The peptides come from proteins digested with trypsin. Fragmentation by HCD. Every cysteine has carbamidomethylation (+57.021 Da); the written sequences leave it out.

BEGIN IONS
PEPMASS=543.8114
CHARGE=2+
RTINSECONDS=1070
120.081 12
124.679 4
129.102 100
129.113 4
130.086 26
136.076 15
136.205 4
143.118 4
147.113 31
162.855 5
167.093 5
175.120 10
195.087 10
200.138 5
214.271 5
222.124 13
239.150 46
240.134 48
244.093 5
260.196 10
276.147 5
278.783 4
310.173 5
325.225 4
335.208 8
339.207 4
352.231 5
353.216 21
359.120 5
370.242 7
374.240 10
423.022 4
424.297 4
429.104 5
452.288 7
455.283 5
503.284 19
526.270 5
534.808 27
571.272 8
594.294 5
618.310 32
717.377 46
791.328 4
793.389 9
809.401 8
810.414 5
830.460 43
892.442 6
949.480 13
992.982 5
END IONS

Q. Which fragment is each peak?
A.
129.10  y1-H2O
240.13  b2-NH3
239.15  b2-H2O
717.38  y6
830.46  y7
618.31  y5
147.11  y1
534.81  prec-H2O²⁺
130.09  y1-NH3
353.22  b3-NH3
503.28  y4
374.24  y3
260.20  y2
370.24  b3
452.29  b4-NH3
244.09  int(EN)
359.12  int(DEN)
352.23  b3-H2O

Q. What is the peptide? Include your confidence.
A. QKIVDENIK 99%

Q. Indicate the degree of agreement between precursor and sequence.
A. The m/z should be 543.8113 in theory, so the error is +0.2 ppm.

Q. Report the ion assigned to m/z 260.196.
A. m/z: 260.196 | Ion: y2 | Description: the last 2 residues (IK), charge 1+